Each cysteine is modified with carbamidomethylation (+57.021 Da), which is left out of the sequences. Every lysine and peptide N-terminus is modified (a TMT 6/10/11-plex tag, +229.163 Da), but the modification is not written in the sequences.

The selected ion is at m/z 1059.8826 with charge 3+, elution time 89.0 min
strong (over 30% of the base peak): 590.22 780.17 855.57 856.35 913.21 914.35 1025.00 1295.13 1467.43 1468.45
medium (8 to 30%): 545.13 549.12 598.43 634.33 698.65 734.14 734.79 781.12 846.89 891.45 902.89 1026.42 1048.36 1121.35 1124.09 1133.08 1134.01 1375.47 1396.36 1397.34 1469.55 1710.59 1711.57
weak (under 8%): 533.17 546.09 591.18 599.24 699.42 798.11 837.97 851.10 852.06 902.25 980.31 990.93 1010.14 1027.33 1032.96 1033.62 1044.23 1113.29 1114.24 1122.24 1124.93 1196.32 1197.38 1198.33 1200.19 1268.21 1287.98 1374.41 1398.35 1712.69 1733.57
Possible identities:
  WEPPTQEVAEAPPAASSSSLPLIGSAAER, probable, 90%
Modifications: only the fixed ones
Mass error: +2.1 ppm
Bond coverage: 12 of 28
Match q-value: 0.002
Species: Mus musculus
Measured neutral mass: 3176.626 Da
Annotated peaks: 1467.43: b11+; 856.35: y18++; 913.21: y9+; 1468.45: b11+ 13C; 914.35: y9+ 13C; 1295.13: b23++; 590.22: y6+; 1124.09: b20-H2O++; 1396.36: b10+; 698.65: b10++; 1711.57: y18+ 13C; 1710.59: y18+; 734.14: b11++; 1133.08: b20++; 545.13: b2+; 1397.34: b10+ 13C; 1026.42: y10+; 846.89: y18-H2O++; 634.33: b9++; 891.45: y19++; 549.12: b7++; 902.89: b15++; 1196.32: b8+; 546.09: b2+ 13C; 1027.33: y10+ 13C; 1197.38: b8+ 13C; 980.31: b17-H2O++; 1113.29: y11+; 1032.96: b18++; 591.18: y6+ 13C; 1114.24: y11+ 13C; 533.17: y5+; 1374.41: y14+

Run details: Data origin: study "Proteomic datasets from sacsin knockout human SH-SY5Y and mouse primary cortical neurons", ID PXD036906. The sample is from Mus musculus. Digestion protease: trypsin. Fragmentation was done with CID. MS2 resolution: low (0.5 m/z tolerance).